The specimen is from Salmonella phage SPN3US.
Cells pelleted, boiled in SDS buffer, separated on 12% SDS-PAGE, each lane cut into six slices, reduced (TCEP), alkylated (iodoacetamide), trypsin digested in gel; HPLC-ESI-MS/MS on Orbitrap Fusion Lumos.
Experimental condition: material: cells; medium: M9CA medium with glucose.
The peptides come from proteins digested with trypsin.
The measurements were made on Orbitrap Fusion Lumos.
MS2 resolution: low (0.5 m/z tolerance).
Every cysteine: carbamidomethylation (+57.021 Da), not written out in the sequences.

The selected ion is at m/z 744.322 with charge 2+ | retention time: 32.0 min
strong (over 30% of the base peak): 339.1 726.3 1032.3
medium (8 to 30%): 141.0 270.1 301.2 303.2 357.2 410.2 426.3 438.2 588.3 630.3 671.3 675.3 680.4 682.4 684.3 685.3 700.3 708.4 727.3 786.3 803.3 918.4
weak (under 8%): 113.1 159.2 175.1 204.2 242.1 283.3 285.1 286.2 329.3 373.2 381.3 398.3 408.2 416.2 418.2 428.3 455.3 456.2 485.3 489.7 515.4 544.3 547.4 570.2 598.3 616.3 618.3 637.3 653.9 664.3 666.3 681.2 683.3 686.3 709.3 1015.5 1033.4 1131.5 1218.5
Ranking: {"(+26)-GGESVNDQGAEDQR": "highly likely, 90%"}
Monoisotopic mass: 1486.6284 Da
Cleavages seen: 12 of 13
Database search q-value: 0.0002
Precursor neutral mass: 1486.629 Da
Residues whose order the peaks leave open: G1-G2
Peaks accounted for: {"y1+": 175.1, "y2+": 303.2, "y3+": 418.2, "y4+": 547.4, "y5+": 618.3, "y6+": 675.3, "y7+": 803.3, "y8+": 918.4, "y9+": 1032.3, "y10+": 1131.5, "y11+": 1218.5, "b2+": 141.0, "b3+": 270.1, "b4+": 357.2, "b5+": 456.2, "b6+": 570.2, "b7+": 685.3, "y2-H2O+": 285.1, "y2-NH3+": 286.2, "y7-NH3+": 786.3, "y9-NH3+": 1015.5, "b4-H2O+": 339.1, "b5-H2O+": 438.2, "a2+": 113.1, "a3+": 242.1, "a5+": 428.3, "b7+ iso1": 686.3, "y9+ iso1": 1033.4}